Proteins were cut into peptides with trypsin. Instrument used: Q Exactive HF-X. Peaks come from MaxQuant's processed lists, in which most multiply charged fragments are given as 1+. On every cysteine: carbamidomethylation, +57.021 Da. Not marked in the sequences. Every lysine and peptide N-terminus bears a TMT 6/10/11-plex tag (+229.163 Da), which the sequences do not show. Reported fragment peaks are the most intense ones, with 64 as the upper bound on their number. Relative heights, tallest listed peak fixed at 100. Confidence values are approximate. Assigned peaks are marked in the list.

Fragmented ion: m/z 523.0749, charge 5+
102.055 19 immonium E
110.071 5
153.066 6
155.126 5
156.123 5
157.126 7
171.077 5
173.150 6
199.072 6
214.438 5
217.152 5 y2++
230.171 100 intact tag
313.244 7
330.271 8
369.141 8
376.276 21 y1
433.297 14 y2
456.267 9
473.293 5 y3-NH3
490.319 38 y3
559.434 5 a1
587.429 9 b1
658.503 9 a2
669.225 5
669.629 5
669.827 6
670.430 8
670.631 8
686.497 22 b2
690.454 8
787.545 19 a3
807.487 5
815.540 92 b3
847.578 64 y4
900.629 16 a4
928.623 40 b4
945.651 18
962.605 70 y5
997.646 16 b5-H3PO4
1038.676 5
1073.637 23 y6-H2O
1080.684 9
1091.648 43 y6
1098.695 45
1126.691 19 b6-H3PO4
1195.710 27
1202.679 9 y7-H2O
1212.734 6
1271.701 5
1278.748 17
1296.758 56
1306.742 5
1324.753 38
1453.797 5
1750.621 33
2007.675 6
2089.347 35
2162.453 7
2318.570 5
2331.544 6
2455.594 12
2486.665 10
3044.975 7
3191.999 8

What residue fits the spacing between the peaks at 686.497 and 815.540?
The match is glutamate (E): gap 129.043, residue mass 129.043.

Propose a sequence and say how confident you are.
- KVELS[+79.9663]ES[+79.9663]EEDKGGK [99%]

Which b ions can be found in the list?
b1, b2, b3 and b4.

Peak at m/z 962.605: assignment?
The ion at m/z 962.605 is y5, corresponding to the last 5 residues (DKGGK), charge 1+.

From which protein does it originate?
Serine/arginine repetitive matrix protein 1 (SRRM1, Q8IYB3), residues 459 to 472.

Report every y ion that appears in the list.
y1, y2, y3, y4, y5 and y6.